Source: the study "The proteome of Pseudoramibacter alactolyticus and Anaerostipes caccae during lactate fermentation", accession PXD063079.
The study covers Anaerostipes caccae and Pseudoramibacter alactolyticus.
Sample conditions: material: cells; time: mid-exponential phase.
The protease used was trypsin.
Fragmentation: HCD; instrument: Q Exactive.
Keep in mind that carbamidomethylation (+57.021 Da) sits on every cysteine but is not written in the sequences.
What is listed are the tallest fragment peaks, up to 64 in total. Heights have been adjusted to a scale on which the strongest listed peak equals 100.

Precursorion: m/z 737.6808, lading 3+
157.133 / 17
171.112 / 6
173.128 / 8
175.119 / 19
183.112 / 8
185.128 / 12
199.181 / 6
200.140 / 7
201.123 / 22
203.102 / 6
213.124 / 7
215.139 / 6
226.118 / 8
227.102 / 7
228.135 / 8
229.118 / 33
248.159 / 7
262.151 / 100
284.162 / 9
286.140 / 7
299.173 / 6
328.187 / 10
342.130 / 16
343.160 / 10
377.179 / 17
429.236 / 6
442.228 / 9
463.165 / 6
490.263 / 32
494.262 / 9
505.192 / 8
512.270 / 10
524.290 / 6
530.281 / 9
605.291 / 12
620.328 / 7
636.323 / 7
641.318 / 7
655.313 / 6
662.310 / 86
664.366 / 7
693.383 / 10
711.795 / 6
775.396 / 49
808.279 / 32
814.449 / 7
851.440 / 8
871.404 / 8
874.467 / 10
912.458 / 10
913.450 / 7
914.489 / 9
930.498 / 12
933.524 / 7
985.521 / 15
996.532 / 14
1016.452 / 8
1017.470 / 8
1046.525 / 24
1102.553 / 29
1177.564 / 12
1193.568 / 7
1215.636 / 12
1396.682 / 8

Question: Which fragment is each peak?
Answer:
ion	m/z
y1 +R	175.119
y2 +S	262.151
y3 +N[+0.9840]	377.179
y4 +I	490.263
y5 +D	605.291
y6 +G	662.310
y7 +I	775.396
y8 +V	874.467
y10 +GD	1046.525
y11 +M	1177.564
b2 +VE	229.118
b3 +V	328.187
b4 +T	429.236
b5 +T	530.281
b8 +PED	871.404
b5-H2O	512.270
b9-H2O	1016.452
a2	201.123
int. IG	171.112
int. TT	203.102
int. PE	227.102
int. IGD	286.140
int. PED	342.130
int. PEDY	505.192

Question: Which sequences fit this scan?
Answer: VEVTTPEDYMGDVIGDIN[+0.9840]SR
Estimated probability: 0.99

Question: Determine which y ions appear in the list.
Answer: y1, y2, y3, y4, y5, y6, y7, y8, y10 and y11.

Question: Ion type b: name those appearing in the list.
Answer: b2, b3, b4, b5 and b8.